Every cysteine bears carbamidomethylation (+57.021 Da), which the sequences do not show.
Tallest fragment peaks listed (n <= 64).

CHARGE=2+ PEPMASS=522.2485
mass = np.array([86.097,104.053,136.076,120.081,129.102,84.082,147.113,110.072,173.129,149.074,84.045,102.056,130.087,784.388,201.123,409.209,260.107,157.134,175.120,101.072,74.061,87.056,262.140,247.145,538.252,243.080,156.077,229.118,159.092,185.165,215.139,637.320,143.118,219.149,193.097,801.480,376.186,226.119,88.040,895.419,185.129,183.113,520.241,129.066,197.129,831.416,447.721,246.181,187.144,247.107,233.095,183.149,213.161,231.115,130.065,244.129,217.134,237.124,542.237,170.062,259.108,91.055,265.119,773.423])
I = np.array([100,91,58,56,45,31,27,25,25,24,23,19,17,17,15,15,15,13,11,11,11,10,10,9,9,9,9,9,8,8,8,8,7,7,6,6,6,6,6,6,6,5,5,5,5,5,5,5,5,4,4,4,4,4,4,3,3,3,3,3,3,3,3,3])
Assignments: y_1 +K at 147.113, y_2 +D at 262.140, y_3 +F at 409.209, y_4 +E at 538.252, y_5 +V at 637.320, y_6 +F at 784.388, b_2 +MQ at 260.107, y_1-H2O at 129.102, y_1-NH3 at 130.087, y_2-H2O at 244.129, y_4-H2O at 520.241, y_7-NH3 at 895.419, y_7-H2O 2+ at 447.721, b_2-NH3 at 243.080, int(FVE) at 376.186, imm. E-H2O at 84.045, imm. K-NH3 at 84.082, imm. D at 88.040, imm. Q at 101.072, imm. E at 102.056, imm. M at 104.053, imm. F at 120.081
Candidate sequences: {"MQFVEFDK": "99%"}
Formula: C48H70N10O14S
Error: +2.9 ppm
Share of listed intensity explained: 48%
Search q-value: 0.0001
Precursor neutral mass: 1042.482 Da
Stretches of unproven order: M1-Q2

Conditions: The peptides result from digestion with trypsin. Dissociation method: HCD.